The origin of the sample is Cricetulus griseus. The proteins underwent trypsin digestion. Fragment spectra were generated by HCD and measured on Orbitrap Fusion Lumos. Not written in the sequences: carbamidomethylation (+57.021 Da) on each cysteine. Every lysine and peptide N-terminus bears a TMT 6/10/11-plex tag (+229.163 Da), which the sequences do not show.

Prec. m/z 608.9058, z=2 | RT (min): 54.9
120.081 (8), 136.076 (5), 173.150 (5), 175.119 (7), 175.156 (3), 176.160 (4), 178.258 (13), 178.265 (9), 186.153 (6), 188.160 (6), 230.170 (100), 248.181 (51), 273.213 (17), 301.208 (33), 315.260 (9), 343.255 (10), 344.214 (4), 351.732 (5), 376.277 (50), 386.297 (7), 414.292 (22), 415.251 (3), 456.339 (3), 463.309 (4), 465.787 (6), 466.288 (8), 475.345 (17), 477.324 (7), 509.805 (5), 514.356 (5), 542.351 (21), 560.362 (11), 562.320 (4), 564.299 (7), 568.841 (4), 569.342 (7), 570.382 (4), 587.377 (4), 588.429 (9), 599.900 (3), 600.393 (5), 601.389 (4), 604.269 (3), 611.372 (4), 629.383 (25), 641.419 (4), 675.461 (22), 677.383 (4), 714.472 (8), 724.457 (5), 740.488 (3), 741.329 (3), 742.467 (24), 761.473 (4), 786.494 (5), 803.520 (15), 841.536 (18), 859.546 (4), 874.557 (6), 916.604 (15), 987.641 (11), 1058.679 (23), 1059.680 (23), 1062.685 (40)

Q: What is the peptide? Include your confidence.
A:
1. ALQSLVK [99%]

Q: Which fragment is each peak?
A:
y1	376.277
y2	475.345
y3	588.429
y4	675.461
y5	803.520
y6	916.604
b1	301.208
b2	414.292
b3	542.351
b4	629.383
b5	742.467
b6	841.536
y5-NH3	786.494
b4-H2O	611.372
b5-H2O	724.457
a1	273.213
a2	386.297
a3	514.356
a4	601.389
a5	714.472
prec-H2O^2+	599.900
prec-NH3^2+	600.393
tag ion	230.170

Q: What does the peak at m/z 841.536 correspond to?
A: The signal at m/z 841.536 corresponds to b6, namely the first 6 residues (ALQSLV), charge 1+.